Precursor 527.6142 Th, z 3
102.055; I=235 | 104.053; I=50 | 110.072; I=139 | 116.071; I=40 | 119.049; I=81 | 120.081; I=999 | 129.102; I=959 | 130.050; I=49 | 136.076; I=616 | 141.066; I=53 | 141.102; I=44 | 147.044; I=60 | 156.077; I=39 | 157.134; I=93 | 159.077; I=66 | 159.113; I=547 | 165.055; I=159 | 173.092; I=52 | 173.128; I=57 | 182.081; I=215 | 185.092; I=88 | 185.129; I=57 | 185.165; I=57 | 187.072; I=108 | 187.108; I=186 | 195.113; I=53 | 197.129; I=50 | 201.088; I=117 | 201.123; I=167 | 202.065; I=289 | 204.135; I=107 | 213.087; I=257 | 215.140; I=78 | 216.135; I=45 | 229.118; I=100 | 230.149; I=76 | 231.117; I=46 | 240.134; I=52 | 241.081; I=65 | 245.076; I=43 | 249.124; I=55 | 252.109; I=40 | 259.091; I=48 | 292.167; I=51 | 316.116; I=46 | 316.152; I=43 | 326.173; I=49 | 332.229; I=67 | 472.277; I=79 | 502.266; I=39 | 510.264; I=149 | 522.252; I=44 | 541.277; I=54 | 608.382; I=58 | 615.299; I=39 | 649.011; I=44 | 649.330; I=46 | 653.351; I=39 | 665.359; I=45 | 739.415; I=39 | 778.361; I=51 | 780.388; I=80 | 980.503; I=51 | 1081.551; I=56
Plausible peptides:
1. SVEALTSLDGEFKGK	confident
PTMs: none | Calculated mass: 1579.8094 Da | Precursor error: +7.2 ppm | Explained intensity: 43% | Protein: creatine kinase (C7ASM1) | Protein positions: 158-172 | Order not shown by the fragments: S1-V2, A4-L5, S7-L8, G10-F12, G14-K15
Peak labels: 102.055: Imm-E, 120.081: Imm-F, 129.102: y1-H2O, 159.113: a2, 187.108: b2, 204.135: y2, 316.152: b3, 332.229: y3, 541.277: y10 2+, 665.359: y6, 780.388: y7, 980.503: y9, 1081.551: y10

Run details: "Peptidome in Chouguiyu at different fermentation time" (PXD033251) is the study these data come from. Biological source: Siniperca chuatsi. The sample: material: fermented fish (Chouguiyu); treatment: spontaneous fermentation; time: 8 days fermentation; extract: peptide extract (0.01 M HCl, ethanol deproteinised). Was there a digestion step? No, the peptides were measured without protease treatment. The mass spectrometer used was Q Exactive HF, with HCD as the fragmentation method.